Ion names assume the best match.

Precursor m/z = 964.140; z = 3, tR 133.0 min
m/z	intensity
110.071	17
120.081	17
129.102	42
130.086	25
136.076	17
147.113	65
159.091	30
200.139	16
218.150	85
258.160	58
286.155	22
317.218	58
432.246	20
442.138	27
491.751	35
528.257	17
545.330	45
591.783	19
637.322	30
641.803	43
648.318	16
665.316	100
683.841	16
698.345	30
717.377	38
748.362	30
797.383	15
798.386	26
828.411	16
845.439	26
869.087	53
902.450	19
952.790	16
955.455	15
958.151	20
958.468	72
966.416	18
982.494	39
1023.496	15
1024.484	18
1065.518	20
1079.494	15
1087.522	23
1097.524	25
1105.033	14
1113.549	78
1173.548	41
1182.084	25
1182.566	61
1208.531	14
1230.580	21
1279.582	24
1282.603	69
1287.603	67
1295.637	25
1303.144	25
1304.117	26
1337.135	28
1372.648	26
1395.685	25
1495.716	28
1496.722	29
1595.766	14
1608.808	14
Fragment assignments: 110.071 imm H, 120.081 imm F, 129.102 y1-H2O, 130.086 y1-NH3, 147.113 y1, 159.091 imm W, 200.139 y2-H2O, 218.150 y2, 258.160 a2, 286.155 b2, 317.218 y3, 432.246 y4, 491.751 y9++, 528.257 b5, 545.330 y5, 591.783 b10++, 637.322 a6, 641.803 y12++, 648.318 b11++, 665.316 b6, 683.841 b12++, 698.345 y13++, 717.377 y7, 748.362 b13++, 798.386 y15++, 828.411 y8-NH3, 845.439 y8, 869.087 y24+++, 958.468 prec-NH3+++, 982.494 y9, 1023.496 b18++, 1087.522 b19++, 1097.524 y10, 1105.033 y20-NH3++, 1113.549 y20++, 1173.548 b21++, 1182.084 y21++, 1282.603 y12, 1287.603 b23++, 1295.637 b11, 1337.135 b24++, 1372.648 b25++, 1395.685 y13, 1495.716 b13, 1496.722 b13 isotope, 1595.766 y15, 1608.808 b14
Suggested sequence: WVGGQHPC[Carbamidomethyl]FIIAEIGQN[Deamidated]HQGDLDVAK
Certainty: 98%
Modifications: carbamidomethylation on C8 and deamidation on N17
Chemical formula: C128H192N36O39S
Source protein: N-acetylneuraminate-9-phosphate synthase (NANS, Q9NR45)
Protein positions: 12-37
Protein's organism: Homo sapiens
Precursor neutral mass: 2889.398 Da

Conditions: The sample was sourced from Homo sapiens. The sample: material: prostate tissue, FFPE radical prostatectomy; extract: whole cell protein extract, FASP digest; method: super-SILAC spike-in, SAX fractionation, Q Exactive. Proteins were digested with trypsin. The experiment used HCD for fragmentation.